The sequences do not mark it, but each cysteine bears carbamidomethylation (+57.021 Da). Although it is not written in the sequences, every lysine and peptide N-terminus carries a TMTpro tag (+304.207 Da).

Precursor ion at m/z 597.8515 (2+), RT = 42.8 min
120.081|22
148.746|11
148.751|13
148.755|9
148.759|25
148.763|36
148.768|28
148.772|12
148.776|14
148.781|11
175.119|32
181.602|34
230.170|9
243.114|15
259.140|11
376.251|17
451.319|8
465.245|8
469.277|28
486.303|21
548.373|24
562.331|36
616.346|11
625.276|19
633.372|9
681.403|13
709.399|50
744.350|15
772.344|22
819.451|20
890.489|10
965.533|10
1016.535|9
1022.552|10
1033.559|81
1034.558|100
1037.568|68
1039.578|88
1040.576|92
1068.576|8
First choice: AWFPLTR
P(correct): 98%
Molecular formula: C52[13C]7H88N12[15N]2O12; Theoretical neutral mass: 1193.6882 Da; Error: +0.2 ppm; Explained intensity: 26%; Backbone bonds with an ion: 4 of 6; Species: Mus musculus; Precursor neutral mass: 1193.688 Da; Residues whose order the peaks leave open: P4-T6
Peaks accounted for: b3 = 709.40, b2 = 562.33, y1 = 175.12, y4-NH3 = 469.28, F immonium = 120.08, y4 = 486.30, y6 = 819.45, b1 = 376.25, a3 = 681.40, y2-NH3 = 259.14, y5-NH3 = 616.35, y5 = 633.37

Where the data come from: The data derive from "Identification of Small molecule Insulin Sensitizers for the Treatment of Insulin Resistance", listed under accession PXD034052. Organism(s): Mus musculus. The proteins had been digested by trypsin. Acquisition: HCD on Orbitrap Eclipse.